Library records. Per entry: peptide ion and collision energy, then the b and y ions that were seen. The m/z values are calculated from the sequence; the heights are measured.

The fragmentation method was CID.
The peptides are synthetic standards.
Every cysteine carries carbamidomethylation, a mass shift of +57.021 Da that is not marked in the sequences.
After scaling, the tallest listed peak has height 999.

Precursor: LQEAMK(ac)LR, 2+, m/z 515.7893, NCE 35
175.119   40 y1
242.150   330 b2
288.203   70 y2
371.193   140 b3
372.191   20 b6^2
395.218   80 y6^2
428.733   10 b7^2
442.230   80 b4
458.309   130 y3
459.247   110 y7^2
573.270   40 b5
589.349   160 y4
660.386   260 y5
743.376   50 b6
789.429   999 y6
856.460   60 b7
917.487   10 y7

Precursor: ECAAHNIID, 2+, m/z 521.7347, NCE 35
247.129   150 y2
290.081   10 b2
360.213   10 y3
377.198   10 y7^2
398.674   230 b7^2
432.155   110 b4
455.216   999 b8^2
569.214   20 b5
611.315   20 y5
682.352   20 y6
683.257   90 b6
753.389   40 y7
796.341   320 b7
909.425   30 b8

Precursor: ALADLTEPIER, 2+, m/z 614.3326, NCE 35
185.128   50 b2
256.166   70 b3
304.162   30 y2
371.193   160 b4
372.698   20 y6^2
417.246   10 y3
429.240   20 y7^2
484.277   420 b5
486.753   20 y8^2
514.298   839 y4
522.272   240 y9^2
578.814   30 y10^2
585.324   390 b6
643.341   629 y5
714.367   390 b7
744.389   999 y6
857.473   220 y7
924.504   30 b9
972.500   240 y8
1043.537   280 y9
1053.546   40 b10

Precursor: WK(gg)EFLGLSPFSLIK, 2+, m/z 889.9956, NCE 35
260.197   10 y2
373.281   40 y3
429.224   200 b2
460.313   50 y4
558.267   270 b3
607.381   20 y5
660.343   40 b10^2
703.859   10 b11^2
704.434   390 y6
705.336   250 b4
760.401   30 b12^2
791.466   659 y7
796.956   160 y13^2
816.943   30 b13^2
818.420   490 b5
875.441   90 b6
904.550   160 y8
961.572   999 y9
988.525   380 b7
1074.656   340 y10
1075.557   430 b8
1221.724   360 y11
1319.678   40 b10
1350.767   649 y12
1406.710   20 b11
1519.794   50 b12
1632.878   50 b13

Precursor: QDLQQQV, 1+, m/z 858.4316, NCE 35
357.177   303 b3
374.203   357 y3
485.235   464 b4
502.262   36 y4
613.294   696 b5
730.373   18 y6
741.353   999 b6

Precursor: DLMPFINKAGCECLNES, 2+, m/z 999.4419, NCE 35
349.135   20 y3
360.159   20 b3
462.219   20 y4
604.280   30 b5
622.250   50 y5
641.264   20 y11^2
697.806   10 y12^2
717.364   140 b6
751.293   40 y6
768.836   40 b13^2
771.340   20 y13^2
819.866   999 y14^2
825.378   40 b14^2
831.407   50 b7
882.399   100 b15^2
885.386   330 y15^2
911.323   40 y7
941.928   60 y16^2
946.921   909 b16^2
959.502   60 b8
968.345   140 y8
1030.539   180 b9
1039.382   130 y9
1087.560   70 b10
1167.477   90 y10
1247.591   70 b11
1281.520   270 y11
1376.634   140 b12
1394.604   80 y12
1536.664   40 b13
1541.672   20 y13
1638.725   100 y14
1649.748   90 b14

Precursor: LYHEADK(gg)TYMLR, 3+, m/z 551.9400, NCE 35
175.119   60 y1
272.132   40 b4^2
277.155   90 b2
288.203   150 y2
291.657   50 y4^2
342.181   50 y5^2
365.164   30 b6^2
414.214   150 b3
419.243   509 y3
463.250   450 y6^2
486.233   679 b7^2
520.763   240 y7^2
536.757   999 b8^2
543.256   659 b4
556.282   10 y8^2
582.307   929 y4
614.293   120 b5
618.288   190 b9^2
620.803   140 y9^2
683.354   569 y5
689.333   539 y10^2
729.320   490 b6
740.350   130 b11^2
770.864   230 y11^2
925.492   20 y6
971.458   50 b7